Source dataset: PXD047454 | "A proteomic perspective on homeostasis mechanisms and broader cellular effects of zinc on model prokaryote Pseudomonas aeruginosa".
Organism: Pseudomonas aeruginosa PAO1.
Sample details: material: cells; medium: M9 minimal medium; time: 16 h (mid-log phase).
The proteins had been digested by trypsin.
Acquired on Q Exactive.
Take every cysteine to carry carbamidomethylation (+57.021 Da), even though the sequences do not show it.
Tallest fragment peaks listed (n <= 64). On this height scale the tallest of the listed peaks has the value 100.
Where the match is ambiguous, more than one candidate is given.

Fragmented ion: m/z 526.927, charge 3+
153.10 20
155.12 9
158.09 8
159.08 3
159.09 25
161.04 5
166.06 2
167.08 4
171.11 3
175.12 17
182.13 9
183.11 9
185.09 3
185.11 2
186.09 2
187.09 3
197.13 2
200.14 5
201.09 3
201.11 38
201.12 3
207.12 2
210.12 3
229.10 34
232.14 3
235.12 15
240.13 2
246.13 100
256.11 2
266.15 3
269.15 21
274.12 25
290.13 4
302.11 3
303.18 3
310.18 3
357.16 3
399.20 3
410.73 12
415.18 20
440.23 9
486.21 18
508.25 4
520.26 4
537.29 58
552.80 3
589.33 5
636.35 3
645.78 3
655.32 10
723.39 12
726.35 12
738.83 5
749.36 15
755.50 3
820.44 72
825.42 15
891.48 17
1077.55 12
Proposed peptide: CLPMWAPSVPHQR (firm, 99%)
Elemental formula: C70H107N21O17S2 | Monoisotopic mass: 1577.7595 Da | Stretches of unproven order: C1-L2, P3-M4
Assigned peaks: 158.09 y1-NH3 | 159.09 immonium W | 167.08 internal PS-H2O | 175.12 y1 | 185.09 internal PS | 197.13 internal VP | 201.11 internal PM-CO | 207.12 internal PH-CO | 229.10 internal PM | 235.12 internal PH | 246.13 a2 | 256.11 b2-H2O | 269.15 y4^2+ | 274.12 b2 | 303.18 y2 | 410.73 y7^2+ | 415.18 internal PMW | 440.23 y3 | 486.21 internal PMWA | 520.26 y4-NH3 | 537.29 y4 | 636.35 y5 | 723.39 y6 | 820.44 y7 | 891.48 y8 | 1077.55 y9